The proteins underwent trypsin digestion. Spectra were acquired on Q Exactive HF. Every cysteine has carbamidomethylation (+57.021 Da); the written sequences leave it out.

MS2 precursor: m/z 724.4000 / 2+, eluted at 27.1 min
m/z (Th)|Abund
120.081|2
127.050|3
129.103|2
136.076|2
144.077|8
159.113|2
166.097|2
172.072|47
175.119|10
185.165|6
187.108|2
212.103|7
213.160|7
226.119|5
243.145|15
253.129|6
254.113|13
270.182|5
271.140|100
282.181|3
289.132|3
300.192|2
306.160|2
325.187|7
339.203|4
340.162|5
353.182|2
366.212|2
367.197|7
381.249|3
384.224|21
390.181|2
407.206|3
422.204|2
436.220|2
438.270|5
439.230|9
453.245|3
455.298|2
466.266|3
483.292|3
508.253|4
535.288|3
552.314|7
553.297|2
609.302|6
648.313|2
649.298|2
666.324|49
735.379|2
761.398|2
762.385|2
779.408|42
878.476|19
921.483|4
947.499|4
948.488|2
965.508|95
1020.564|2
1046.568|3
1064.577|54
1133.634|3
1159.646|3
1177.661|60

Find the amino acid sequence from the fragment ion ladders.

Precursor m/z 724.4000, charge 2+, neutral mass 1446.785 Da.

y series | from C-terminus | start H2O + H+ (19.018):
y1 175.119: +156.101 = R
y2 306.160: +131.041 = M
y3 407.206: +101.046 = T
y4 508.253: +101.047 = T
y5 609.302: +101.049 = T
y6 666.324: +57.022 = G
y7 779.408: +113.084 = L/I
y8 878.476: +99.068 = V
y9 965.508: +87.032 = S
y10 1064.577: +99.069 = V
y11 1177.661: +113.084 = L/I
Final y -> MH+: 270.13 = a gap that could be N + R

b ladder from the N-terminus, baseline proton = 1.007:
b2 172.072: +171.065 = a gap that could be G + N
b3 271.140: +99.068 = V
b4 384.224: +113.084 = L/I
b5 483.292: +99.068 = V

Putting the steps together: <171.065>VLVSVLGTTTMR. This is not a full sequence. Read L as L or I.

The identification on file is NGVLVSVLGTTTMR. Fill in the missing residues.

Gap 171.065 -> NG (171.064)
The whole peptide comes to 1446.786 Da, against 1446.785 measured.

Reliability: 99%
Interpreted peaks:
m/z 144.077: a2
m/z 159.113: VS-CO internal
m/z 172.072: b2
m/z 175.119: y1
m/z 185.165: VL-CO internal
m/z 187.108: VS internal
m/z 213.160: VL internal
m/z 243.145: a3
m/z 253.129: b3-H2O
m/z 254.113: b3-NH3
m/z 270.182: GVL internal
m/z 271.140: b3
m/z 282.181: LVS-H2O internal
m/z 289.132: y2-NH3
m/z 300.192: LVS internal
m/z 306.160: y2
m/z 366.212: b4-H2O
m/z 367.197: b4-NH3
m/z 384.224: b4
m/z 390.181: y3-NH3
m/z 407.206: y3
m/z 455.298: a5
m/z 466.266: b5-NH3
m/z 483.292: b5
m/z 508.253: y4
m/z 552.314: b6-H2O
m/z 553.297: b6-NH3
m/z 609.302: y5
m/z 648.313: y6-H2O
m/z 649.298: y6-NH3
m/z 666.324: y6
m/z 761.398: y7-H2O
m/z 762.385: y7-NH3
m/z 779.408: y7
m/z 878.476: y8
m/z 947.499: y9-H2O
m/z 948.488: y9-NH3
m/z 965.508: y9
m/z 1046.568: y10-H2O
m/z 1064.577: y10
m/z 1159.646: y11-H2O
m/z 1177.661: y11